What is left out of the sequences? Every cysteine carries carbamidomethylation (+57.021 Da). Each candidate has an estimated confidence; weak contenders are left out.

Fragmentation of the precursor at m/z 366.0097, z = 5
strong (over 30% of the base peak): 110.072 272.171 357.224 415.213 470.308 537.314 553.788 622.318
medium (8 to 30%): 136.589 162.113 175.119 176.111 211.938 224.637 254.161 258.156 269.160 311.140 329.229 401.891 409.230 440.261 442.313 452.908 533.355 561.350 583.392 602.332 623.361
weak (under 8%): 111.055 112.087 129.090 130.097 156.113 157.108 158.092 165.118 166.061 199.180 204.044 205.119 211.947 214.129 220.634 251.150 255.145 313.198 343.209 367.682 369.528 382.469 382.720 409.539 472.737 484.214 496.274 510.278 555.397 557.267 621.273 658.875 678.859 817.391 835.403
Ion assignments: 415.213: y10+++, 110.072: H immonium, 357.224: b3, 272.171: y2, 470.308: b4, 622.318: y10++, 553.788: y9++, 175.119: y1, 136.589: y2++, 329.229: a3, 442.313: a4, 602.332: b10++, 452.908: y11+++, 258.156: b2, 583.392: b5, 254.161: y2-H2O, 623.361: y5, 401.891: b10+++, 409.230: y3, 658.875: b11++, 510.278: y4, 555.397: a5, 496.274: y8++, 251.150: internal IH, 484.214: internal DRPD, 255.145: y2-NH3, 369.528: y9+++, 205.119: y3++, 678.859: y11++, 112.087: R-NH3 immonium, 158.092: y1-NH3, 157.108: y1-H2O
Peptide: RTVIIHDRPDITHPR
Est. probability: 99%
PTMs: none
Precursor mass error: +2.7 ppm
Source protein: SAFB-like transcription modulator (SLTM, Q9NWH9)
Location: 854-868
Order taken from the database: R1-T2, R8-D10

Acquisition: Organism(s): Homo sapiens. The study maps SUMOylation sites across the human proteome with a K0-SUMO enrichment strategy and examines co-modification with phosphorylation. U2OS cells were analysed in four replicates under control conditions and, as indicated by the CI label, after inhibition of cyclin-dependent kinases. Each sample was measured unfractionated and as seven fractions. The sample: strain: U2OS; material: cells; extract: SUMO-modified peptides enriched; method: Q Exactive HF, fractionated; fraction: fraction 6. Proteins were digested with trypsin. Fragmentation method: HCD.